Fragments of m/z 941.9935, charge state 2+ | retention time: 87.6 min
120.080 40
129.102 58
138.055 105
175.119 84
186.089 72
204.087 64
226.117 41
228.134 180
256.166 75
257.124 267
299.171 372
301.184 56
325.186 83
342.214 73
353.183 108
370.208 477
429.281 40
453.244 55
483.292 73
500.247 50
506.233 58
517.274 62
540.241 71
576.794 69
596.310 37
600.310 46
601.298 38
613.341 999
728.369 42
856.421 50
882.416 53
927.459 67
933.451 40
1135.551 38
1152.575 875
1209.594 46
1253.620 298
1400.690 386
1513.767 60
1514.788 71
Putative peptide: INAAIFTPQAQDPQNVR (confidence 99%)
Modified residues: none; Molecular formula: C82H131N25O26; Calculated monoisotopic mass: 1881.9697 Da; Precursor mass error: +1.5 ppm; Intensity explained: 83%; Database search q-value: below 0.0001; Observed mass: 1881.972 Da
Annotated peaks:
ion	m/z
imm. F	120.080
y1+	175.119
int(PQ)	226.117
b2+	228.134
int(AAI)	256.166
int(NAA)	257.124
b3+	299.171
a4+	342.214
b4-NH3+	353.183
b4+	370.208
b5+	483.292
int(PQAQD)	540.241
y10++	576.794
y5-NH3+	596.310
y5+	613.341
y6+	728.369
y7+	856.421
y8+	927.459
y10-NH3+	1135.551
y10+	1152.575
y11+	1253.620
y12+	1400.690
y13+	1513.767

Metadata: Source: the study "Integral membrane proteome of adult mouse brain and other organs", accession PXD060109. The sample derives from Mus musculus. Conditions of this sample: genotype: wild type; material: kidney; extract: integral membrane fraction (carbonate-extracted); time: adult. Protease: trypsin.